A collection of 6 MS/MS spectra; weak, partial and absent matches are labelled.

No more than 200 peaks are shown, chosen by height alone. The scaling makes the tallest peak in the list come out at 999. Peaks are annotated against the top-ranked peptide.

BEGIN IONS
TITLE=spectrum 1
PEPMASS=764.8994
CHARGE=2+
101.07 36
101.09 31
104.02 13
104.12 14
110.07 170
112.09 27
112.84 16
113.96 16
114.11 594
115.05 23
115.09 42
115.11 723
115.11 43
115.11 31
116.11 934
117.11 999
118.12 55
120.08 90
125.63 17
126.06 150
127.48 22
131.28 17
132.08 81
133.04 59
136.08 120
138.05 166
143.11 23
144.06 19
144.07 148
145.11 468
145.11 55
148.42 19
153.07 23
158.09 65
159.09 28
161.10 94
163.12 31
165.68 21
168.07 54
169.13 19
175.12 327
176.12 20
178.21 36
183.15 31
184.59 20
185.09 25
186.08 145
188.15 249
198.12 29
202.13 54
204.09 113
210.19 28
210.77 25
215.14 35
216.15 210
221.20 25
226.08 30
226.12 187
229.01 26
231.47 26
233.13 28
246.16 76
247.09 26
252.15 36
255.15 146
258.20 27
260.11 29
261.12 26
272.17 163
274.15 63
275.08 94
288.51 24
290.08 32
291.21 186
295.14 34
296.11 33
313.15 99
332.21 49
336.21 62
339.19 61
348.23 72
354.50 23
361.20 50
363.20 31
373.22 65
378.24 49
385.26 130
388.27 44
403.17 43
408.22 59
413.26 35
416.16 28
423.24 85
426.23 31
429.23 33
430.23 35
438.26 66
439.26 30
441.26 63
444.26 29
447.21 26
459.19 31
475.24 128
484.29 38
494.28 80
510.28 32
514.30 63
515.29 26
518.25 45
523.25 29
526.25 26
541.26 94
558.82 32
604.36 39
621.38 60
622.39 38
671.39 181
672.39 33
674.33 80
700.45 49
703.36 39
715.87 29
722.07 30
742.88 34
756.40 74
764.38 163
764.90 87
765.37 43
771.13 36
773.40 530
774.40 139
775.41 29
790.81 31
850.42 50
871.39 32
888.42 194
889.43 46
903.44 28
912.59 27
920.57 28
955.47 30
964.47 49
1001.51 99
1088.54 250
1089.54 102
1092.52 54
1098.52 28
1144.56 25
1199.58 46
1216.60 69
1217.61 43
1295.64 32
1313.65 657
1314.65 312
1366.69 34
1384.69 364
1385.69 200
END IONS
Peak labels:
y1+ +R: 175.12
y2+ +P: 272.17
y3+ +L: 385.26
y4+ +E: 514.30
y5+ +C[Carbamidomethyl]: 674.33
y6+ +V: 773.40
y7+ +D: 888.42
y8+ +I: 1001.51
y9+ +S: 1088.54
y10+ +Q: 1216.60
y11+ +P: 1313.65
b1+ +[iTRAQ4plex]-A: 216.15
b3+ +PQ: 441.26
b6+ +SID: 756.40
y1-NH3+: 158.09
y2-NH3+: 255.15
y10-NH3+: 1199.58
y11-H2O+: 1295.64
b4-H2O+: 510.28
a1+: 188.15
a3+: 413.26
precursor++: 764.90
PQS-H2O internal: 295.14
PQS internal: 313.15
C[Carbamidomethyl]EL internal: 403.17
PQSI internal: 426.23
PQSID internal: 541.26
immonium Q: 101.07
immonium R-NH3: 112.09
immonium C(cam): 133.04
intact tag: 145.11
tag reporter: 114.11
tag reporter: 115.11
tag reporter: 115.11
tag reporter: 115.11
tag reporter: 116.11
tag reporter: 117.11
tag reporter isotope: 118.12
y1+ isotope: 176.12
y6+ isotope: 774.40
y6+ 2nd isotope: 775.41
y7+ isotope: 889.43
y9+ isotope: 1089.54
y10+ isotope: 1217.61
y11+ isotope: 1314.65
Match: [iTRAQ4plex]-APQSIDVC[Carbamidomethyl]ELPR, probability 99%
Error: +0.3 ppm
Cleavage: one end was not made by the enzyme
Residues the ladder does not order: none

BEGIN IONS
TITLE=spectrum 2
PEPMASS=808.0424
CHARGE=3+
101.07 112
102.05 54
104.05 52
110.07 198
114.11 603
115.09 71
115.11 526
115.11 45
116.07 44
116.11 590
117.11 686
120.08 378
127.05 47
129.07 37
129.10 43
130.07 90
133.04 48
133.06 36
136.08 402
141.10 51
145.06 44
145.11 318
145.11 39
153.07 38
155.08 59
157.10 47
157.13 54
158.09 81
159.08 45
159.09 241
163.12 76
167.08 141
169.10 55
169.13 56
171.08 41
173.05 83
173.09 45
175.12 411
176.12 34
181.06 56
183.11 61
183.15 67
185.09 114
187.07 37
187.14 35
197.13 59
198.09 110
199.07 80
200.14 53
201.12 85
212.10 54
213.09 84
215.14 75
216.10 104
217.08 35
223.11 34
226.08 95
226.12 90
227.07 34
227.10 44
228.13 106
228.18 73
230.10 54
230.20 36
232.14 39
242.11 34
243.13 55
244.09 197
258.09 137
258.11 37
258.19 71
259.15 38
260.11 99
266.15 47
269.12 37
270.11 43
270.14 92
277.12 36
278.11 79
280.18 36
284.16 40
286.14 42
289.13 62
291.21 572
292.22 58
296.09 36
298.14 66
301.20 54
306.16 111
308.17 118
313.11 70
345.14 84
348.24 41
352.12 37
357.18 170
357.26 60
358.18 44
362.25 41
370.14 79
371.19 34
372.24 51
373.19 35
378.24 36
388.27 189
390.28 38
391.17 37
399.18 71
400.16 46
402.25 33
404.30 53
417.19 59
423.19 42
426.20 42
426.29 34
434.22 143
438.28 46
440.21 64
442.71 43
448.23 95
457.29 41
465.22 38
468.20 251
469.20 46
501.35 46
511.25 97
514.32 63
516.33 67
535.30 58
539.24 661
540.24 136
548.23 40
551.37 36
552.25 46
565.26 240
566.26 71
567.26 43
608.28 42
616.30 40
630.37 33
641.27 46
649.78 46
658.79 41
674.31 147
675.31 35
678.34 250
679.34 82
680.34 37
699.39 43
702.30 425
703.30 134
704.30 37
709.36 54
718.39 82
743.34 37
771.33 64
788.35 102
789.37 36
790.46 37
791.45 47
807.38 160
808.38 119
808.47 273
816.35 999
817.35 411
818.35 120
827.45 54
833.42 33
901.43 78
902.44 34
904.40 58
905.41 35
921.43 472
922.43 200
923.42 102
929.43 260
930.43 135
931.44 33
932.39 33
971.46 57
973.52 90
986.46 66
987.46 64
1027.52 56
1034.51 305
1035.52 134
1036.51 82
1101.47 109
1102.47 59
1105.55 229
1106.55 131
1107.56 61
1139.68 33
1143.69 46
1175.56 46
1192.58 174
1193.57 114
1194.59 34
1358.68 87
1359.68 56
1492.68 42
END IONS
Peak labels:
y1+ +R: 175.12
y2+ +M: 306.16
y3+ +Q: 434.22
y4+ +M: 565.26
y5+ +L: 678.34
y7+ +NE: 921.43
y8+ +I: 1034.51
y9+ +A: 1105.55
y10+ +S: 1192.58
y13+ +GDQ: 1492.68
b1+ +[iTRAQ4plex]-Y: 308.17
b2+ +C[Carbamidomethyl]: 468.20
b3+ +A: 539.24
b4+ +Y: 702.30
b5+ +N: 816.35
b6+ +I: 929.43
b7+ +G: 986.46
b8+ +D: 1101.47
y1-NH3+: 158.09
y2-NH3+: 289.13
y3-NH3+: 417.19
y4-NH3+: 548.23
y6-H2O+: 789.37
y7-NH3+: 904.40
y10-NH3+: 1175.56
a1+: 280.18
a2+: 440.21
a3+: 511.25
a4+: 674.31
a5+: 788.35
a6+: 901.43
GD-CO internal: 145.06
SA internal: 159.08
GD internal: 173.05
QS-H2O internal: 198.09
NI-CO internal: 200.14
EL-CO internal: 215.14
QS internal: 216.10
NI internal: 228.13
EL internal: 243.13
DQ internal: 244.09
MQ internal: 260.11
YN internal: 278.11
IGD internal: 286.14
INE internal: 357.18
LMQ internal: 373.19
immonium Q: 101.07
immonium E: 102.05
immonium M: 104.05
immonium C(cam): 133.04
immonium Y: 136.08
intact tag: 145.11
tag reporter: 114.11
tag reporter: 115.11
tag reporter: 115.11
tag reporter: 116.11
tag reporter: 117.11
y1+ isotope: 176.12
INE internal isotope: 358.18
b2+ isotope: 469.20
b3+ isotope: 540.24
y4+ isotope: 566.26
a4+ isotope: 675.31
y5+ isotope: 679.34
b4+ isotope: 703.30
b4+ 2nd isotope: 704.30
b5+ isotope: 817.35
b5+ 2nd isotope: 818.35
a6+ isotope: 902.44
y7-NH3+ isotope: 905.41
y7+ isotope: 922.43
b6+ isotope: 930.43
b6+ 2nd isotope: 931.44
b7+ isotope: 987.46
y8+ isotope: 1035.52
y8+ 2nd isotope: 1036.51
b8+ isotope: 1102.47
y9+ isotope: 1106.55
y9+ 2nd isotope: 1107.56
y10+ isotope: 1193.57
Match: [iTRAQ4plex]-YC[Carbamidomethyl]AYNIGDQSAINELMQMR at M+1, probability 99%
Residues the ladder does not order: N13-E14

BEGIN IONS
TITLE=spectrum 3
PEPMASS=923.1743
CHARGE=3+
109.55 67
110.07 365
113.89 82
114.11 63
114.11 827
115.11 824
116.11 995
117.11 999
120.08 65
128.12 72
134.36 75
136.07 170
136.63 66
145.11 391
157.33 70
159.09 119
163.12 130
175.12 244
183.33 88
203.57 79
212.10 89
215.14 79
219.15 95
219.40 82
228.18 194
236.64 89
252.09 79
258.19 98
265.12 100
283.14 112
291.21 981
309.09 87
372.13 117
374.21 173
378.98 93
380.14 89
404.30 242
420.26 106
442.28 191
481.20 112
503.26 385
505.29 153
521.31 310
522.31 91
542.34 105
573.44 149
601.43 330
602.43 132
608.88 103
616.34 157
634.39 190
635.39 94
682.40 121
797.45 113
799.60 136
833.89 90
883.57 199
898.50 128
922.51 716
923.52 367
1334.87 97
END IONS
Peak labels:
y1+ +K[iTRAQ4plex]: 291.21
y2+ +E: 420.26
y3+ +T: 521.31
y4+ +I: 634.39
y5+ +Y: 797.45
y6+ +T: 898.50
b1+ +[iTRAQ4plex]-L: 258.19
b3+ +AK[iTRAQ4plex]: 601.43
b6+ +PGQ: 883.57
b6++: 442.28
b8++ +VT: 542.34
a3+: 573.44
precursor+++: 922.51
PN internal: 212.10
LT internal: 215.14
TY internal: 265.12
PGQ internal: 283.14
PNC[Carbamidomethyl] internal: 372.13
immonium H: 110.07
immonium Y: 136.07
intact tag: 145.11
tag reporter: 114.11
tag reporter: 114.11
tag reporter: 115.11
tag reporter: 116.11
tag reporter: 117.11
y3+ isotope: 522.31
b3+ isotope: 602.43
y4+ isotope: 635.39
Match: [iTRAQ4plex]-LAK[iTRAQ4plex]PGQVTPNC[Carbamidomethyl]HYLTYITEK[iTRAQ4plex] at M+2, probability 98%
Residues the ladder does not order: A2-K3, P4-Q6, V7-T8, P9-L14

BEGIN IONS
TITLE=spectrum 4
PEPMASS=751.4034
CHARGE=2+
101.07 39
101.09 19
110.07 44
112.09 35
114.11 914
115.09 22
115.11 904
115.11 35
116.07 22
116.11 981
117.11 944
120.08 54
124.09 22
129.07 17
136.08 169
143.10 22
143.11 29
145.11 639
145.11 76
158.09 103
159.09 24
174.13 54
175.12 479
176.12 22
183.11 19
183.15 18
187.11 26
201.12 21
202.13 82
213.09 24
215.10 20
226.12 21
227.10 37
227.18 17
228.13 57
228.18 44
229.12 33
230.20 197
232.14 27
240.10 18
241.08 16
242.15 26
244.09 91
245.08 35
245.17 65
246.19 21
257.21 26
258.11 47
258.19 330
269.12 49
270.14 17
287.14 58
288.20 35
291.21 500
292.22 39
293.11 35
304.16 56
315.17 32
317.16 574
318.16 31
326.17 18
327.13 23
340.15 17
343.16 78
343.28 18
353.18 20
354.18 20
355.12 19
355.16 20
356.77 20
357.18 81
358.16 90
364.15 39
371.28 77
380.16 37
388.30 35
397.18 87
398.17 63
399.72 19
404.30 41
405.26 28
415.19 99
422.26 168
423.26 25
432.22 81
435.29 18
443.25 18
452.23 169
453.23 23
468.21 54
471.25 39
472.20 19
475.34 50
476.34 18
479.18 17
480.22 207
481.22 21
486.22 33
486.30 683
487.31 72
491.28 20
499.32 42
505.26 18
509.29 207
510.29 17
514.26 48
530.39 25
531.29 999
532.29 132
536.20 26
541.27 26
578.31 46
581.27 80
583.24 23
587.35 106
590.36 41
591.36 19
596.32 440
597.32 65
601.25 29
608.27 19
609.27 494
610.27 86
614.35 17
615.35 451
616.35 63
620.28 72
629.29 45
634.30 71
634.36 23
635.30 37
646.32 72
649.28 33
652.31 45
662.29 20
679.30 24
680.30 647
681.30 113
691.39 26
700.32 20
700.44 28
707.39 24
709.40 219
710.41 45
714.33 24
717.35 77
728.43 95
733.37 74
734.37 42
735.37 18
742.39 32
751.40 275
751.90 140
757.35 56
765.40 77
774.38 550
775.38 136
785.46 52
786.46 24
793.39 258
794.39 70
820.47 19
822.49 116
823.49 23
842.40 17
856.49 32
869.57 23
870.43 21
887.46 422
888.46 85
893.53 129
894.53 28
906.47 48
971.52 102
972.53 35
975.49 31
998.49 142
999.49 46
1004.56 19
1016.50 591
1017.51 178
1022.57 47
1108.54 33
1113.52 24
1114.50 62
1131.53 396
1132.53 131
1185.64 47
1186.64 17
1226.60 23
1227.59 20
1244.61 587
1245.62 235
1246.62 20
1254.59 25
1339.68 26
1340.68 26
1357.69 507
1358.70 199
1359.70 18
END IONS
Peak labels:
y1+ +R: 175.12
y2+ +E: 304.16
y3+ +Q: 432.22
y4+ +V: 531.29
y5+ +D: 646.32
y6+ +A: 717.35
y7+ +G: 774.38
y8+ +I: 887.46
y9+ +E: 1016.50
y10+ +D: 1131.53
y11+ +L: 1244.61
b1+ +[iTRAQ4plex]-I: 258.19
b2+ +L: 371.28
b3+ +D: 486.30
b4+ +E: 615.35
b5+ +I: 728.43
b6+ +G: 785.46
b7+ +A: 856.49
b8+ +D: 971.52
y1-NH3+: 158.09
y2-NH3+: 287.14
y3-NH3+: 415.19
y4-NH3+: 514.26
y5-NH3+: 629.29
y6-NH3+: 700.32
y7-NH3+: 757.35
y8-NH3+: 870.43
y9-H2O+: 998.49
y10-H2O+: 1113.52
y10-NH3+: 1114.50
y11-H2O+: 1226.60
a1+: 230.20
a2+: 343.28
a4+: 587.35
a5+: 700.44
precursor-H2O++: 742.39
precursor++: 751.40
GA internal: 129.07
DV-CO internal: 187.11
LD-CO internal: 201.12
DV internal: 215.10
VQ internal: 228.13
LD internal: 229.12
QE-H2O internal: 240.10
IGA internal: 242.15
GAD internal: 244.09
DE internal: 245.08
QE internal: 258.11
LDE-H2O internal: 340.15
DVQ internal: 343.16
VQE internal: 357.18
LDE internal: 358.16
LDEI internal: 471.25
DVQE internal: 472.20
immonium Q: 101.07
immonium R-NH3: 112.09
intact tag: 145.11
tag reporter: 114.11
tag reporter: 115.11
tag reporter: 115.11
tag reporter: 116.11
tag reporter: 117.11
y1+ isotope: 176.12
b3+ isotope: 487.31
y4+ isotope: 532.29
b4+ isotope: 616.35
precursor++ isotope: 751.90
y7+ isotope: 775.38
b6+ isotope: 786.46
y8+ isotope: 888.46
b8+ isotope: 972.53
y9-H2O+ isotope: 999.49
y9+ isotope: 1017.51
y10+ isotope: 1132.53
y11+ isotope: 1245.62
y11+ 2nd isotope: 1246.62
Match: [iTRAQ4plex]-ILDEIGADVQER, probability 99%
Error: +1.1 ppm
Cleavage: one end was not made by the enzyme
Residues the ladder does not order: none

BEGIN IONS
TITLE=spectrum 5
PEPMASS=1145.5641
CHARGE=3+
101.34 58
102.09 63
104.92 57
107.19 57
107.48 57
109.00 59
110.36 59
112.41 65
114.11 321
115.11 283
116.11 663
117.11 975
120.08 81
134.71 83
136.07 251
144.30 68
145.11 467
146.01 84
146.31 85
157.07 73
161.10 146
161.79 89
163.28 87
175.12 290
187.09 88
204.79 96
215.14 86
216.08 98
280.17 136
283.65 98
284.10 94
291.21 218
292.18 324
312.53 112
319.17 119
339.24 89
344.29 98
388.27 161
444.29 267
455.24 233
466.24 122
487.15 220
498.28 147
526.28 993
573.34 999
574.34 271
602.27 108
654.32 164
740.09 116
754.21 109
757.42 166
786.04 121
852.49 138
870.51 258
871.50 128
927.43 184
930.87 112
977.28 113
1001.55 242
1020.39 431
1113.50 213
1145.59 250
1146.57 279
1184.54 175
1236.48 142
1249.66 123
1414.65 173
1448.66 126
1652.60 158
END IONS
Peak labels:
y1+ +R: 175.12
y3+ +GS: 319.17
y4+ +F: 466.24
y6+ +ST: 654.32
y8+ +C[Carbamidomethyl]I: 927.43
y10+ +GE: 1113.50
y11+ +A: 1184.54
b3+ +[iTRAQ4plex]-VSL: 444.29
b4+ +E: 573.34
b6+ +PS: 757.42
b7+ +I: 870.51
b8+ +M: 1001.55
b7-H2O+: 852.49
immonium F: 120.08
immonium Y: 136.07
intact tag: 145.11
tag reporter: 114.11
tag reporter: 115.11
tag reporter: 116.11
tag reporter: 117.11
b4+ isotope: 574.34
Match: [iTRAQ4plex]-VSLEPSIMYNVTELNSVTQAGEC[Carbamidomethyl]ISTFGSR at M+1, probability 80%

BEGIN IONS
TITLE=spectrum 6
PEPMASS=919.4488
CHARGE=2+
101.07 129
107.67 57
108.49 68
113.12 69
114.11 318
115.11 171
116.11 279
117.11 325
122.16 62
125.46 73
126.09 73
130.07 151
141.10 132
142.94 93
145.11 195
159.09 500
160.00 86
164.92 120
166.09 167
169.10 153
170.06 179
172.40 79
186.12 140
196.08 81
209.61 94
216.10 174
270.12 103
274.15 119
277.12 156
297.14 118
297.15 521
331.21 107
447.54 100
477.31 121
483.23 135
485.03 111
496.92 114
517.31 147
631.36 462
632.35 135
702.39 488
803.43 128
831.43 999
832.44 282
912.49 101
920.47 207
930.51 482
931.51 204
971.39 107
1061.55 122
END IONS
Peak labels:
y1+ +F: 166.09
b4+: 517.31
b5+ +N: 631.36
b6+ +A: 702.39
b7+ +E: 831.43
b8+ +V: 930.51
b9+ +M: 1061.55
y2-H2O+: 277.12
b8-H2O+: 912.49
PA-CO internal: 141.10
PA internal: 169.10
PAQ internal: 297.15
PAQW internal: 483.23
immonium Q: 101.07
immonium W: 159.09
intact tag: 145.11
tag reporter: 114.11
tag reporter: 115.11
tag reporter: 116.11
tag reporter: 117.11
b5+ isotope: 632.35
b7+ isotope: 832.44
b8+ isotope: 931.51
Match: [iTRAQ4plex]-ITGTNAEVMPAQWEF, probability 99%
Error: -0.4 ppm
Cleavage: one end was not made by the enzyme
Residues the ladder does not order: I1-T4, P10-E14

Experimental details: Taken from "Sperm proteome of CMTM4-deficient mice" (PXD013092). The sample is from Mus musculus. The sample: material: sperm; itraq mix: Cmtm4 knockout and wild type. The proteins had been digested by trypsin. The data come from Q Exactive.